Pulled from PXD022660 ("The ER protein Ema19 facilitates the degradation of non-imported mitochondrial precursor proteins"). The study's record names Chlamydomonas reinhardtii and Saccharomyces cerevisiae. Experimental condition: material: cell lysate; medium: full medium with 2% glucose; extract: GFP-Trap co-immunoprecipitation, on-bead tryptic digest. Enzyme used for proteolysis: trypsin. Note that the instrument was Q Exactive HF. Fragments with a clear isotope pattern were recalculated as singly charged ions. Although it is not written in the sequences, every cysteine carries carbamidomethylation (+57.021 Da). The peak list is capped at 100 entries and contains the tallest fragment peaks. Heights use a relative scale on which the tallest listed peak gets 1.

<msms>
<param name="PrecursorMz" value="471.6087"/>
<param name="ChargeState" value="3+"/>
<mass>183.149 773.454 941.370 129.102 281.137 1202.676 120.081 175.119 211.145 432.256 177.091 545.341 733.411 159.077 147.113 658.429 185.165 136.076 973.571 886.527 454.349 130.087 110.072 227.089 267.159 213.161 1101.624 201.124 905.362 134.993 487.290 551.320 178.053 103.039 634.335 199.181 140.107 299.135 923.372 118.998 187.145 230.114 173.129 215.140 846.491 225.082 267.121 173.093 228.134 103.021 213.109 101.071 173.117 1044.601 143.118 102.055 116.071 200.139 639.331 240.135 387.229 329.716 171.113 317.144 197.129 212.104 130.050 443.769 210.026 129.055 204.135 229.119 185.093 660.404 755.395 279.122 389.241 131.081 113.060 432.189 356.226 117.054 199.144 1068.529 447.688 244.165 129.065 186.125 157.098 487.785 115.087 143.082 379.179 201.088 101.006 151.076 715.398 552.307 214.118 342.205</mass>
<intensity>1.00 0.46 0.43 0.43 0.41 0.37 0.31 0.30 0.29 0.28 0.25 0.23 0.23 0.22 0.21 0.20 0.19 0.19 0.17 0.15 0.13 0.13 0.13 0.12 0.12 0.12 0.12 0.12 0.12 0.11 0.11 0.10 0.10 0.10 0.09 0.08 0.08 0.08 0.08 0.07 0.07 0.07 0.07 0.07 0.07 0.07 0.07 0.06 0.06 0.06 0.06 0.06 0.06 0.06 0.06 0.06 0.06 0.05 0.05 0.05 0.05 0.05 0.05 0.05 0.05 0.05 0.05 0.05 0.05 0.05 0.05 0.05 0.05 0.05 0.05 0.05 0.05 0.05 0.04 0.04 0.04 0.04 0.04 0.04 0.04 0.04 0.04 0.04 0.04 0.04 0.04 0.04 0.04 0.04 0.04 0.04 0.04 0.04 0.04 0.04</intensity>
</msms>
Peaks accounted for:
mz,ion
175.12,y1 +R
432.26,y3 +KE
545.34,y4 +I
658.43,y5 +L
329.72,y5^2
773.45,y6 +D
387.23,y6^2
886.53,y7 +L
443.77,y7^2
973.57,y8 +S
487.29,y8^2
1044.60,y9 +A
1101.62,y10 +G
551.32,y10^2
1202.68,y11 +T
211.15,b2 +PI
755.40,b8
183.15,a2
212.10,TGA-H2O internal
230.11,TGA internal
317.14,TGAS internal
342.21,LDL internal
102.06,imm E
Suggested sequence: PITGASLDLIKER (confidence 0.99)
Mods: none; Calculated monoisotopic mass: 1411.8035 Da; Share of listed intensity explained: 38%; Neutral mass: 1411.804 Da; Residues whose order the peaks leave open: P1-I2, K11-E12